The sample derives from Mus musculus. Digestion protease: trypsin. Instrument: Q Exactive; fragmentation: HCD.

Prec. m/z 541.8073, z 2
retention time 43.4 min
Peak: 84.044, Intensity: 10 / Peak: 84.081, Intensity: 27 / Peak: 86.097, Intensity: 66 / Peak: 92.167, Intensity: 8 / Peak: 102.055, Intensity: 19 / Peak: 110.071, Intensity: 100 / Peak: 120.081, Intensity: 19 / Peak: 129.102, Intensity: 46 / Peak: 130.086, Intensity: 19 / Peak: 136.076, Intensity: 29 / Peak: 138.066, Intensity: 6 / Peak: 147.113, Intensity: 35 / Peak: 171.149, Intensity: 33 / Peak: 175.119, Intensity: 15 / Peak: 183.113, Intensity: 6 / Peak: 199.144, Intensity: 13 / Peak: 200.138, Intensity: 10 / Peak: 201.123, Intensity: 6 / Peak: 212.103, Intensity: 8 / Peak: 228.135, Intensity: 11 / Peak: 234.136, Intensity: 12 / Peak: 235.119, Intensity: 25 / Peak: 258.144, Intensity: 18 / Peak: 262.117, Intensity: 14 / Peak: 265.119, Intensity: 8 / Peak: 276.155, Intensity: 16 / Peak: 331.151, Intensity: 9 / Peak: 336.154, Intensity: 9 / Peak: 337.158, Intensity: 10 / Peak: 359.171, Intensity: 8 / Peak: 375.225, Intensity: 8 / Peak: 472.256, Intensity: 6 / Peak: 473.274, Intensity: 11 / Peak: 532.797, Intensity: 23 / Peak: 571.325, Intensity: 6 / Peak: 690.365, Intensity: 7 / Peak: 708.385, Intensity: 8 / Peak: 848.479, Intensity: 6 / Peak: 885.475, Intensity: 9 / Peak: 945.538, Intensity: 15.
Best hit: HPNFLVVEK, secure, 99%
Modified residues: none | Molecular formula: C51H79N13O13 | Intensity explained: 80% | Cleavages seen: 5 of 8 | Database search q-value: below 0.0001 | Organism: Mus musculus
Peaks accounted for:
  84.044 imm. E-H2O
  84.081 imm. K-NH3
  86.097 imm. L/I
  102.055 imm. E
  110.071 imm. H
  120.081 imm. F
  129.102 y1-H2O
  130.086 y1-NH3
  147.113 y1
  171.149 internal VV-CO
  199.144 internal VV
  212.103 internal PN
  235.119 b2
  258.144 y2-H2O
  262.117 internal NF
  276.155 y2
  331.151 b3-H2O
  359.171 internal PNF
  375.225 y3
  472.256 internal PNFL
  473.274 y8²⁺
  532.797 p-H2O²⁺
  571.325 internal PNFLV
  690.365 b6-H2O
  708.385 b6
  945.538 y8